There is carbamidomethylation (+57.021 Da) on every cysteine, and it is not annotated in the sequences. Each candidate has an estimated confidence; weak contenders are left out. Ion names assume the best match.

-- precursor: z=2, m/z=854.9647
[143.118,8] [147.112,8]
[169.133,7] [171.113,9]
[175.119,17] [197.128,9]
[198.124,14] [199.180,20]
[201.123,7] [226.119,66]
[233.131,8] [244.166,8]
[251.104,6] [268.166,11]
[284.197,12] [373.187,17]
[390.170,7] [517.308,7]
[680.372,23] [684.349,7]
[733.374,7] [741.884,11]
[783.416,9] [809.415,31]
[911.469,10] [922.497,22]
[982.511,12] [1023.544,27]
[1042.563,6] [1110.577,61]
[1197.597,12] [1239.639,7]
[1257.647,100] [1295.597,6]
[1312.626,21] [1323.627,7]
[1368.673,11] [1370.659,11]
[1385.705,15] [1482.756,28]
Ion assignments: 175.119 [y1 +R], 517.308 [y4 +TLQ], 680.372 [y5 +Y], 809.415 [y6 +E], 922.497 [y7 +I], 1023.544 [y8 +T], 1110.577 [y9 +S], 1257.647 [y10 +F], 1385.705 [y11 +Q], 1482.756 [y12 +P], 741.884 [y12²⁺], 1239.639 [y10-H2O], 1368.673 [y11-NH3], 684.349 [y11-H2O²⁺], 733.374 [y12-NH3²⁺], 199.180 [a2], 198.124 [internal PQ-CO], 226.119 [internal PQ], 373.187 [internal PQF]
Best match: LIPQFSTIEYTLQR
Assignment confidence: 99%
Molecular formula: C79H125N19O23
Theoretical neutral mass: 1707.9196 Da
Precursor neutral mass: 1707.915 Da
Termini: one end was not made by the enzyme

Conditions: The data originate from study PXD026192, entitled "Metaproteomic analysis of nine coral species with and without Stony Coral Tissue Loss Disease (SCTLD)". Recorded for this sample: organism: Meandrina meandrites; material: coral nubbin (tissue with skeleton). The proteins were cleaved with trypsin. Recorded on Orbitrap Fusion Lumos.